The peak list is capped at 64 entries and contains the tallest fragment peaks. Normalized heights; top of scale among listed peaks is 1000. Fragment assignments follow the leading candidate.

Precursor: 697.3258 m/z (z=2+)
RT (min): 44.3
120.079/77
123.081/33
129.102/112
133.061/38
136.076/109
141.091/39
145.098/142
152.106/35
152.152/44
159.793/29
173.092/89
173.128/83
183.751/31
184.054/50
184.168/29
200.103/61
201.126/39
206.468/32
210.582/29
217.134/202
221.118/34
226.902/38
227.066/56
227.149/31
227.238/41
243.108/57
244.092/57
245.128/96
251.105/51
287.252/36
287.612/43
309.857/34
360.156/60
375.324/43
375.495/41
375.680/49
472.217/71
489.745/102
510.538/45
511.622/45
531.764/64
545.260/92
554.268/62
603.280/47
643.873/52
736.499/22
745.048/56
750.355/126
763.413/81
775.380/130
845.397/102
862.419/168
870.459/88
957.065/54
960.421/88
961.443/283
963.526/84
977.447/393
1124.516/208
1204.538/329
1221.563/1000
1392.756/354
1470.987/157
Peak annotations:
  133.061 y1+ +N
  472.217 y4+ +PNQ
  862.419 y7+ +SRF
  977.447 y8+ +D
  1124.516 y9+ +F
  1221.563 y10+ +P
  173.092 b2+ +TA
  775.380 b7+
  243.108 y2-H2O+
  244.092 y2-NH3+
  845.397 y7-NH3+
  960.421 y8-NH3+
  1204.538 y10-NH3+
  145.098 a2+
  217.134 PF-CO internal
  245.128 PF internal
  360.156 PFD internal
  750.355 PFDSRF internal
Shortlist: {"TAPFDSRFPNQN": "secure, 99%"}
Formula: C61H88N18O20
Theoretical neutral mass: 1392.6422 Da
Precursor error: -3.7 ppm
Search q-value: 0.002
Organism: Homo sapiens

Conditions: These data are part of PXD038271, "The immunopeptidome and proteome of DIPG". Sample: Homo sapiens. Cell pellets lysed in IGEPAL buffer; serial immunoaffinity capture (BB7.2 then W6/32); acid elution, 5 kDa filter, C18 desalting, iRT spike; nanoLC-MS/MS on Q Exactive Plus, DDA, HCD. Conditions of this sample: strain: SU-DIPG35; material: cultured cells; health: diffuse intrinsic pontine glioma; medium: tumor stem medium; extract: HLA-A2 peptide pull-down (BB7.2); method: Q Exactive Plus, nanoLC-MS/MS DDA. No protease was used to prepare these peptides.